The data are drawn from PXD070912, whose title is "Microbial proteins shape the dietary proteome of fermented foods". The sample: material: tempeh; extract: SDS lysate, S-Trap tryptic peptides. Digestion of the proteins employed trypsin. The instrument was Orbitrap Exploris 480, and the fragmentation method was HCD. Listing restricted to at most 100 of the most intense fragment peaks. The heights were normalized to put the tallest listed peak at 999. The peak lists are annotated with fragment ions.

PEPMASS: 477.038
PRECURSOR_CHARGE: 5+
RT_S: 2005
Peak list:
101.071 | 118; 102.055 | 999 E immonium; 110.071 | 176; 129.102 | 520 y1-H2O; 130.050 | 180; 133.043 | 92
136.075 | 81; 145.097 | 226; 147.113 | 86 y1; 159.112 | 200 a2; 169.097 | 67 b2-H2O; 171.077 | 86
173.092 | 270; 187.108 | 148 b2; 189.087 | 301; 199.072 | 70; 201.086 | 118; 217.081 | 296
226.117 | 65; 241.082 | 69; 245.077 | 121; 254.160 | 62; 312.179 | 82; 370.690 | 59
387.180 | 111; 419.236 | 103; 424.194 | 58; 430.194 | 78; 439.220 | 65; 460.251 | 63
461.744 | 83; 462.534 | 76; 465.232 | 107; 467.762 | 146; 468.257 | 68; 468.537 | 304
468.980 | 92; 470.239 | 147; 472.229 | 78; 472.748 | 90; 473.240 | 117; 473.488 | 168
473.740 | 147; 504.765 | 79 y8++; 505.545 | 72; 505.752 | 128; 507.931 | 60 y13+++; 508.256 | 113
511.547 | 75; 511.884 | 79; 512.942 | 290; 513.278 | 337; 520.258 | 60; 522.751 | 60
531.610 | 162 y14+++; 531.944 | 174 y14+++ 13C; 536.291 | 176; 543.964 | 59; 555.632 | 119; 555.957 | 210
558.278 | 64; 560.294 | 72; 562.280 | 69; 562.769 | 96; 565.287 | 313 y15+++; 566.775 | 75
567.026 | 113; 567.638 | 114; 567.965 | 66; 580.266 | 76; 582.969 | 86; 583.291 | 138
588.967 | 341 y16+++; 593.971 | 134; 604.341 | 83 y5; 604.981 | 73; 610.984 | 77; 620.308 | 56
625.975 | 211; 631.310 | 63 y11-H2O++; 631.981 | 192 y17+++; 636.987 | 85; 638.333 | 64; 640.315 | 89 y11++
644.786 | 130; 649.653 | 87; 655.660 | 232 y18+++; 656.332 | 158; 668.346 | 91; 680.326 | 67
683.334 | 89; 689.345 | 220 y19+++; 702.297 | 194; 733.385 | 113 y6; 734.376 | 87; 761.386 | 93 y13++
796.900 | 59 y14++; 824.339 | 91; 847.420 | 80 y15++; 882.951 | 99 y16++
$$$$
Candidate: VSETAEATANKAAEM(ox)KEATREK (prob. 0.99)
Modifications: oxidation on M15
Elemental formula: C96H165N29O39S
Bonds covered: 13 of 21
Order not shown by the fragments: V1-S2, N10-K11, A12-E14, M15-K16, A18-E21